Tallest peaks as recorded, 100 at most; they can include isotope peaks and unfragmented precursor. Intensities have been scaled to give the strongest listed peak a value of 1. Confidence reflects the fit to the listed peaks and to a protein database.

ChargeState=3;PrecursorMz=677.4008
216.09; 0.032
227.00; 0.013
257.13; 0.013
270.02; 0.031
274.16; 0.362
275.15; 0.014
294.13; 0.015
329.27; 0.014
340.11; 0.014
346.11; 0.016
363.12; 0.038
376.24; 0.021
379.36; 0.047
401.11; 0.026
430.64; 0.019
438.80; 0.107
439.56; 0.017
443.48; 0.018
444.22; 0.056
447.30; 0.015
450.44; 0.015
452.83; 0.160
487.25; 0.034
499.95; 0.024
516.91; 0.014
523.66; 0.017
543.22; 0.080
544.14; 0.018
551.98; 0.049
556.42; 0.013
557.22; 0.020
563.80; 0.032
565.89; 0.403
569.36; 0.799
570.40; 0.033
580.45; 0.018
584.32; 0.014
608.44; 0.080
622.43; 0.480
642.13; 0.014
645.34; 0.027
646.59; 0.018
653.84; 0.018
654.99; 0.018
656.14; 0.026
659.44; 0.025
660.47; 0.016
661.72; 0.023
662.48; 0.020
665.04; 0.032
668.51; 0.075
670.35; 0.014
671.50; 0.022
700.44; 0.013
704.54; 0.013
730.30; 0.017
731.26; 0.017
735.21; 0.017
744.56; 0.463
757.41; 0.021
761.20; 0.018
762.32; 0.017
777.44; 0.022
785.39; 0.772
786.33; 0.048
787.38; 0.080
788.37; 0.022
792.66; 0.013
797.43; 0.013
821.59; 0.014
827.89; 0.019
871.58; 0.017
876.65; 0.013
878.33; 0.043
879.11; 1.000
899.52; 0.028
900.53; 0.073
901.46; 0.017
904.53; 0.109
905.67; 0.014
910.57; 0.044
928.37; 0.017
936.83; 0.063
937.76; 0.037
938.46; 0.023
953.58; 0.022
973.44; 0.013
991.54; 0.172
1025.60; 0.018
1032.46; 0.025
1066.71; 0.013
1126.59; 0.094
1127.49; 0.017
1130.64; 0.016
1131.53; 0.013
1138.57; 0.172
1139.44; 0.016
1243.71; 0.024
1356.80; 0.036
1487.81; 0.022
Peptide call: (tmt)-K(tmt)LGFPEIIMPGDVR, 99%
PTMs: a TMT 6/10/11-plex tag on the N-terminus and a TMT 6/10/11-plex tag on K1 | Formula: C88[13C]8H158N20[15N]2O23S | Error: +0.3 ppm | Cleavages seen: 7 of 13 | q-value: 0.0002 | Protein's organism: Homo sapiens | Precursor neutral mass: 2029.181 Da | Stretches of unproven order: K1-G3, P5-E6, P10-D12, V13-R14
Interpreted peaks:
  879.11 b12 2+
  622.43 b7 2+
  744.56 b9 2+
  565.89 b6 2+
  274.16 y2
  452.83 b4 2+
  904.53 b4
  1126.59 y10
  543.22 y5
  787.38 y7
  900.53 y8
  379.36 b3 2+
  1356.80 b8
  563.80 y10 2+
  1243.71 b7
  1487.81 b9
  788.37 y7 isotope
  757.41 b3
  544.14 y5 isotope
  1127.49 y10 isotope
  901.46 y8 isotope
  905.67 b4 isotope

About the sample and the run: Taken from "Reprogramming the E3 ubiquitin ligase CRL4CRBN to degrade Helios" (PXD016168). Species of origin: Homo sapiens. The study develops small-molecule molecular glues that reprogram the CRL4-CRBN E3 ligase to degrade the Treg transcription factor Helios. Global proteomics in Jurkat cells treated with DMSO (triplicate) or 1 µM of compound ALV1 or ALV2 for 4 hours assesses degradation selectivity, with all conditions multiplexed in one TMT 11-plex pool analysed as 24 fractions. Recorded for this sample: run type: fraction series; strain: Jurkat; material: cells; health: T-cell acute lymphoblastic leukemia cell line; time: 4 hours; tmt channels: vehicle (DMSO) x3, ALV1 1 µM, ALV2 1 µM; fraction: 5. The digest was prepared with trypsin. Peptides were fragmented with CID and the spectra were recorded on Orbitrap Fusion Lumos. Fragment m/z values are accurate only to about 0.5.